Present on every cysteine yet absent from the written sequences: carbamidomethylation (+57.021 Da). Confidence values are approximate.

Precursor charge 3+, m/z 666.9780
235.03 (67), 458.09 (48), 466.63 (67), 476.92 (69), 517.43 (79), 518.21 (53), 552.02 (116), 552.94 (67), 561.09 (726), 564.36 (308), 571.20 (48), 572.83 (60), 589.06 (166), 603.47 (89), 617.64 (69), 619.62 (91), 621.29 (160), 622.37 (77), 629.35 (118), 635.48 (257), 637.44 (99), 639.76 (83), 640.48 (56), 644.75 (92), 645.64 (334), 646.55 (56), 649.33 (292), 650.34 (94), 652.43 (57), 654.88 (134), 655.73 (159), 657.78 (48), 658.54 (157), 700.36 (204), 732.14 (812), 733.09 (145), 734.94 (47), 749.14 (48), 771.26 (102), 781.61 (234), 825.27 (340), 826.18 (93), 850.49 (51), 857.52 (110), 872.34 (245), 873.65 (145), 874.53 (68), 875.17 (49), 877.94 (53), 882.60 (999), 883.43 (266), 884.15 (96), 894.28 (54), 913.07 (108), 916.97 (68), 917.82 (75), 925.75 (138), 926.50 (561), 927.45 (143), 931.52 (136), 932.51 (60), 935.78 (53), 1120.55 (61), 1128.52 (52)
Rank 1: ARGDEETLPVCAAGEMHR (prob. 99%)
Calculated monoisotopic mass: 1997.9047 Da; Share of listed intensity explained: 16%; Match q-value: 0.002; Precursor neutral mass: 1997.912 Da
Ions assigned:
* 564.36 = y10^2
* 872.34 = b8
* 700.36 = y6
* 621.29 = y11^2
* 658.54 = b6
* 931.52 = y8
* 629.35 = y5
* 913.07 = b17^2
* 771.26 = y7
* 932.51 = y8+i

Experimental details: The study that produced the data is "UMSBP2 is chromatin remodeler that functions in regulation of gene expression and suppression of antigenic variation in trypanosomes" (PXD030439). The sample under study is from Trypanosoma brucei. Protease for the digest: trypsin. Instrument = LTQ Orbitrap; fragmentation = CID. Fragment tolerance: 0.5 m/z.